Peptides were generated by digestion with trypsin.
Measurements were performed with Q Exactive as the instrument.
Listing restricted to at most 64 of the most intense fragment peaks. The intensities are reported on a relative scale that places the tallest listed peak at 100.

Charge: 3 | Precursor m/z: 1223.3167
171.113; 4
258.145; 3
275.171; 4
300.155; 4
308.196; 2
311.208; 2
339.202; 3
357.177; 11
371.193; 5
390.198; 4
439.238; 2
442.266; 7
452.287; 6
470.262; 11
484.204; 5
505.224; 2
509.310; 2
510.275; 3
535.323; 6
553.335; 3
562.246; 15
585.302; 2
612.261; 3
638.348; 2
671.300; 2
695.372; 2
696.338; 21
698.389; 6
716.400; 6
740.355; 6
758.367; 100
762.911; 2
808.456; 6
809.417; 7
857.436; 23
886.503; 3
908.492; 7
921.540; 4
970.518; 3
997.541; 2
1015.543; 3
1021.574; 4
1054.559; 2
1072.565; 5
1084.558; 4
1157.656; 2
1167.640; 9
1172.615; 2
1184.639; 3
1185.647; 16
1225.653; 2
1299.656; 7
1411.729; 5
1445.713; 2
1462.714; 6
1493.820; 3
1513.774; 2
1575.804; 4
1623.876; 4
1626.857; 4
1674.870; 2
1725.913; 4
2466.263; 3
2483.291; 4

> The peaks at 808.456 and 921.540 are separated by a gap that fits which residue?
They sit 113.084 apart, and that matches leucine or isoleucine (L/I) (residue mass 113.084).

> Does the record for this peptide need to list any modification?
No.

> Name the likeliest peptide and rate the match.
AVEGIPAGLLTYPPLMAADIVLYNTNIVPVGDDQK
Certainty: firm, 99%

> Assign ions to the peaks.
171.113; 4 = b2
258.145; 3 = y2-NH3
275.171; 4 = y2
300.155; 4 = b3
308.196; 2 = internal PPL
311.208; 2 = n/a
339.202; 3 = internal GIPA
357.177; 11 = b4
371.193; 5 = internal AADI
390.198; 4 = y3
439.238; 2 = internal PPLM
442.266; 7 = a5
452.287; 6 = internal PAGLL
470.262; 11 = b5
484.204; 5 = internal PVGDD
505.224; 2 = y4
509.310; 2 = n/a
510.275; 3 = internal PPLMA
535.323; 6 = n/a
553.335; 3 = internal PAGLLT
562.246; 15 = y5
585.302; 2 = n/a
612.261; 3 = internal PVGDDQ
638.348; 2 = b7
671.300; 2 = n/a
695.372; 2 = b8
696.338; 21 = n/a
698.389; 6 = n/a
716.400; 6 = n/a
740.355; 6 = y7-H2O
758.367; 100 = y7
762.911; 2 = n/a
808.456; 6 = b9
809.417; 7 = n/a
857.436; 23 = y8
886.503; 3 = n/a
908.492; 7 = n/a
921.540; 4 = b10
970.518; 3 = y9
997.541; 2 = n/a
1015.543; 3 = n/a
1021.574; 4 = n/a
1054.559; 2 = n/a
1072.565; 5 = n/a
1084.558; 4 = y10
1157.656; 2 = a12
1167.640; 9 = b12-H2O
1172.615; 2 = n/a
1184.639; 3 = n/a
1185.647; 16 = b12
1225.653; 2 = n/a
1299.656; 7 = y12
1411.729; 5 = n/a
1445.713; 2 = n/a
1462.714; 6 = y13
1493.820; 3 = n/a
1513.774; 2 = n/a
1575.804; 4 = y14
1623.876; 4 = b16
1626.857; 4 = n/a
1674.870; 2 = y15
1725.913; 4 = n/a
2466.263; 3 = n/a
2483.291; 4 = n/a

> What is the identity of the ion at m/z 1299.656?
The signal at m/z 1299.656 corresponds to y12, namely the last 12 residues (NTNIVPVGDDQK), charge 1+.

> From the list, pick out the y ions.
y2, y3, y4, y5, y7, y8, y9, y10, y12, y13, y14 and y15.

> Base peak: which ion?
At m/z 758.367: y7, corresponding to the last 7 residues (PVGDDQK), charge 1+.